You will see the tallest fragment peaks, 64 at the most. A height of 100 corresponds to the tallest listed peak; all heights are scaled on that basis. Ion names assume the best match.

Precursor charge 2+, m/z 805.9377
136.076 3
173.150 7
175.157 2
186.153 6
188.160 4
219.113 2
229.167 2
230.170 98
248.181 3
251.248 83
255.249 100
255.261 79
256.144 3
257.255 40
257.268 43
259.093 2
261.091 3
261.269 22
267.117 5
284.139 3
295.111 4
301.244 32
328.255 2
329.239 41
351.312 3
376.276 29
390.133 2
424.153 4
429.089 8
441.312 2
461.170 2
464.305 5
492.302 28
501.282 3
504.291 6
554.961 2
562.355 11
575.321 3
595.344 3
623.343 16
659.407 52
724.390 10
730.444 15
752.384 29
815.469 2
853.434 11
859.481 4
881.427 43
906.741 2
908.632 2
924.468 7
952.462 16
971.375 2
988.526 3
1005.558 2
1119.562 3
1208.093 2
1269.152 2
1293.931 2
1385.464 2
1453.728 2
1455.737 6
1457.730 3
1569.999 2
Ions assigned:
- immonium Y, 136.076
- tag ion, 230.170
- a1, 301.244
- b1, 329.239
- y1, 376.276
- int(MEE), 390.133
- int(YME), 424.153
- int(MEEA), 461.170
- a2, 464.305
- b2, 492.302
- y2, 562.355
- a3, 595.344
- b3, 623.343
- y3, 659.407
- a4, 724.390
- y4, 730.444
- b4, 752.384
- a5, 853.434
- y5, 859.481
- b5, 881.427
- a6, 924.468
- b6, 952.462
- y6, 988.526
- y7, 1119.562
Matches:
  [+229.1629]-VYMEEAPWK[+229.1629], 99%
Modified residues: a TMT 6/10/11-plex tag on the N-terminus and a TMT 6/10/11-plex tag on K9 | Molecular formula: C70[13C]8H117N13[15N]2O19S | Error: +1.8 ppm | Cleavages seen: 8 of 8 | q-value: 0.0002 | Order taken from the database: none

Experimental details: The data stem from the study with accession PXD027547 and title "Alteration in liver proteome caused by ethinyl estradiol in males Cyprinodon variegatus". Sample from Cyprinodon variegatus. The study asks how the synthetic estrogen ethinyl estradiol changes the liver proteome of adult male sheepshead minnow. Fish were exposed to 100 ng/L ethinyl estradiol or a DMSO solvent control for 7 days. Five pools per treatment, each of three fish, were labelled in one TMT10-plex set and split into 8 fractions. Experimental condition: run type: fraction series; material: liver; sex: male; TMT mix: 5 ethinyl estradiol 100 ng/L pools and 5 solvent control (DMSO) pools; time: 7 days exposure. Protein digestion was performed with trypsin. The instrument used was LTQ Orbitrap Elite.